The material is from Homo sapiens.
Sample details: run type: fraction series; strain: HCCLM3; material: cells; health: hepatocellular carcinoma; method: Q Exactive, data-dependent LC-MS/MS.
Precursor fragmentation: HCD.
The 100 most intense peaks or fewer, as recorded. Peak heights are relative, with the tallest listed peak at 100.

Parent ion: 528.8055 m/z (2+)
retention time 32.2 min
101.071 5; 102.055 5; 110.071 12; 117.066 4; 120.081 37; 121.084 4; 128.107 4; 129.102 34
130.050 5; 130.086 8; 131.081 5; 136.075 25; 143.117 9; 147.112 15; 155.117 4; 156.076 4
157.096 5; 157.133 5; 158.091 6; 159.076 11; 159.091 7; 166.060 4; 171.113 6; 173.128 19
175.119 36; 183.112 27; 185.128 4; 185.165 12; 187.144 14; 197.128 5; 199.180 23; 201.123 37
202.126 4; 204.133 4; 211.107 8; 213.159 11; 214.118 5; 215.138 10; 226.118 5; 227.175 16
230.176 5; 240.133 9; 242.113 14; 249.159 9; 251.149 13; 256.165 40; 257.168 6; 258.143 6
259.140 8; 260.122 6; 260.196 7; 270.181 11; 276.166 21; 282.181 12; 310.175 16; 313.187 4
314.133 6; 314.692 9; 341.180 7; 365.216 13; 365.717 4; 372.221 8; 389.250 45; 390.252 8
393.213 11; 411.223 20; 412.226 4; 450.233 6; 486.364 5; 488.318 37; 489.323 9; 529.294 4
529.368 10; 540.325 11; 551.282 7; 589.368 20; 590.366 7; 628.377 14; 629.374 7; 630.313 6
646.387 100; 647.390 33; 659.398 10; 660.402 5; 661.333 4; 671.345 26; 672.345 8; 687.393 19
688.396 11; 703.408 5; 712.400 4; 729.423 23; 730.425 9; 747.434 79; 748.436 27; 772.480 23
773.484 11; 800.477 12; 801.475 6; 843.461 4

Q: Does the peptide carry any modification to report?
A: Yes. Modification entry: cyclisation to pyroglutamate on the N-terminus.

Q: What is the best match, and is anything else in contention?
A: (-17.03)-QVVTGTVLTR [confident, 99%]

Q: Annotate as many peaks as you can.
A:
y6: 646.387
y7: 747.434
y3: 389.250
y4: 488.318
internal VT: 201.123
y1: 175.119
y6 isotope: 647.390
y7 isotope: 748.436
a2: 183.112
y7-H2O: 729.423
y2: 276.166
b4: 411.223
y5: 589.368
internal VT-CO: 173.128
b3: 310.175
y6-H2O: 628.377
internal LT-CO: 187.144
internal TGT-H2O: 242.113
y7-H2O++: 365.216
internal VL-CO: 185.165
a3: 282.181
internal TG: 159.076
internal VL: 213.159
b4-H2O: 393.213
internal LT: 215.138
y7-H2O isotope: 730.425
y6-H2O++: 314.692
y4 isotope: 489.323
internal VTG-H2O: 240.133
y2-NH3: 259.140
y3-NH3: 372.221
y3 isotope: 390.252
b2: 211.107
b6-H2O: 551.282
y5 isotope: 590.366
b5-H2O: 450.233
internal TGT: 260.122
y1-NH3: 158.091
internal VTG: 258.143
internal LT-H2O: 197.128
imm(Q): 101.071
internal TG-CO: 131.081
y7-H2O++ isotope: 365.717
internal VT isotope: 202.126
b4 isotope: 412.226

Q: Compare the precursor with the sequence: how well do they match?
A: By calculation the m/z is 528.8060, which means an error of -1.0 ppm.